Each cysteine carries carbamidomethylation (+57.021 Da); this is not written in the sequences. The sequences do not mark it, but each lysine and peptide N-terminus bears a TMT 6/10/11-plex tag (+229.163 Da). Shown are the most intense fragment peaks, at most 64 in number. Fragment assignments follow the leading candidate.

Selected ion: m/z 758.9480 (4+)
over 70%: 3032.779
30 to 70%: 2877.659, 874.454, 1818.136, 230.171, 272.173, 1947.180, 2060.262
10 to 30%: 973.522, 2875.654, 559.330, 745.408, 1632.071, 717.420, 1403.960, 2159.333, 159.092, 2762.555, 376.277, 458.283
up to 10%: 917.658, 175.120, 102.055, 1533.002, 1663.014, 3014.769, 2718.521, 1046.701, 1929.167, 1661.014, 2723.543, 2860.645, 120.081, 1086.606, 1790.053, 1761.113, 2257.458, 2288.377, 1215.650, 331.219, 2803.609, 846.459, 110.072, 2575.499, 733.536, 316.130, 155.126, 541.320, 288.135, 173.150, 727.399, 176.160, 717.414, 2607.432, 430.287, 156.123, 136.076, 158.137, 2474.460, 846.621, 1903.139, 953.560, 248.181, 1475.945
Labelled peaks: 376.277 = y1 | 733.536 = y2 | 846.621 = y3 | 917.658 = y4 | 1046.701 = y5 | 1403.960 = y6 | 1533.002 = y7 | 1632.071 = y8 | 1761.113 = y9 | 1818.136 = y10 | 1947.180 = y11 | 2060.262 = y12 | 2159.333 = y13 | 2288.377 = y14 | 2474.460 = y15 | 2575.499 = y16 | 458.283 = b2 | 559.330 = b3 | 745.408 = b4 | 874.454 = b5 | 973.522 = b6 | 1086.606 = b7 | 1215.650 = b8 | 1929.167 = y11-18 | 541.320 = b3-18 | 727.399 = b4-18 | 331.219 = a1 | 430.287 = a2 | 717.414 = a4 | 846.459 = a5 | 3032.779 = prec | 288.135 = TW internal | 316.130 = WE internal | 102.055 = imm. E | 159.092 = imm. W | 230.171 = whole tag
Leading candidate: EVTWEVLEGEVEKEALKK
ID confidence: 99%
PTMs: only the fixed ones
Molecular formula: C127[13C]16H234N26[15N]4O40
Monoisotopic mass: 3031.7617 Da
Error: +0.4 ppm
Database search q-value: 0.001
Protein: Lupus La protein (SSB, P05455)

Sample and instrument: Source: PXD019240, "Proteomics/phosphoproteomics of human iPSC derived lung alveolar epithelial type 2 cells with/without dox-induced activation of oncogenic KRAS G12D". Sample: Homo sapiens. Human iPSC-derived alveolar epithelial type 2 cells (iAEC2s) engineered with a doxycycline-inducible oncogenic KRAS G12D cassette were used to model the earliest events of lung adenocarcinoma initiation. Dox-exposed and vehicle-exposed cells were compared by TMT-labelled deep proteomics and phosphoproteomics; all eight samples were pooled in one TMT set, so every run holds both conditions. Conditions of this sample: strain: iPSC line with NKX2-1 GFP and SFTPC tdTomato reporters; material: iPSC-derived alveolar epithelial type 2 cells; genotype: doxycycline-inducible KRAS G12D in AAVS1; extract: whole proteome; tmt mix: doxycycline vs vehicle. Cleavage enzyme: trypsin. Instrument: Q Exactive HF-X. Fragment m/z values are singly charged equivalents where a charge could be assigned, and as recorded otherwise.